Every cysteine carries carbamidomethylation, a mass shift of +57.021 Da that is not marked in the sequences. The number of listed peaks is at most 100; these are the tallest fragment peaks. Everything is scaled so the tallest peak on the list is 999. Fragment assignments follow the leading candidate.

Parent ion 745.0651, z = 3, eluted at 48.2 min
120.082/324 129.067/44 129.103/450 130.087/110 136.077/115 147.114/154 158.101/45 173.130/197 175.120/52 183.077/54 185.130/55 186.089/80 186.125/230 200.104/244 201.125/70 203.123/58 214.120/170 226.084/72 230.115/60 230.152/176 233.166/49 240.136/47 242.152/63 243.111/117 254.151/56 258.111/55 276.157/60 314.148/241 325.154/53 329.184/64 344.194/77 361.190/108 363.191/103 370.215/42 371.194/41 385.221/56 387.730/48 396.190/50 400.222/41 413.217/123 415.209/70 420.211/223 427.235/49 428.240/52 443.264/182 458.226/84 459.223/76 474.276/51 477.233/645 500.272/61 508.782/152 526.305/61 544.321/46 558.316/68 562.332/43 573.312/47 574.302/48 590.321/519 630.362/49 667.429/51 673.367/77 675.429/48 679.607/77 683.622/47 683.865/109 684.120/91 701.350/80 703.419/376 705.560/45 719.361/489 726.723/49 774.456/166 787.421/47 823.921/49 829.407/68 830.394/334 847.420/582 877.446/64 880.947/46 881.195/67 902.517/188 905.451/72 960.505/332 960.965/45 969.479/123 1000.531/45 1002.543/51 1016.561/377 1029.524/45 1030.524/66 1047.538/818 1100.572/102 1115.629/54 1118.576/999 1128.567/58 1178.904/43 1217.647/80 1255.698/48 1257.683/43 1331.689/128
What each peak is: imm F = 120.082 | y1-H2O = 129.103 | y1-NH3 = 130.087 | y1 = 147.114 | internal SL-CO = 173.130 | internal IA = 185.130 | internal NV-CO = 186.125 | internal AQ = 200.104 | internal SL = 201.125 | internal NV = 214.120 | y5-H2O++ = 230.115 | b2 = 230.152 | internal LQ = 242.152 | internal QN = 243.111 | internal QE = 258.111 | y2 = 276.157 | internal AQN = 314.148 | internal SLQ = 329.184 | b3 = 344.194 | internal NVF = 361.190 | y3 = 363.191 | internal LQE = 371.194 | b7++ = 387.730 | internal ASLQ = 400.222 | internal AQNV = 413.217 | y8-H2O++ = 415.209 | y4 = 420.211 | internal IAQN = 427.235 | b4 = 443.264 | internal SLQE = 458.226 | y5-H2O = 459.223 | internal NVFI = 474.276 | y5 = 477.233 | b9-NH3++ = 500.272 | b9++ = 508.782 | b10++ = 558.316 | b5-NH3 = 573.312 | y6 = 590.321 | y7-H2O = 701.350 | b6 = 703.419 | y7 = 719.361 | b7 = 774.456 | y8-H2O = 829.407 | y8-NH3 = 830.394 | y8 = 847.420 | b8 = 902.517 | y9 = 960.505 | b9 = 1016.561 | y10-H2O = 1029.524 | y10 = 1047.538 | y11-H2O = 1100.572 | b10 = 1115.629 | y11 = 1118.576 | y12 = 1217.647 | b12-H2O = 1255.698 | y13 = 1331.689
Possible peptides:
1. TKNVFIAQNVASLQELGGSEK [confident]
Molecular formula: C97H161N27O33 | Calculated mass: 2232.1750 Da | Error: -0.7 ppm | Matched intensity: 81% | Neutral mass: 2232.173 Da | Residues the ladder does not order: T1-K2, F5-I6

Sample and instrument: Proteins were proteolysed with trypsin. These are HCD spectra acquired on Orbitrap Exploris 480.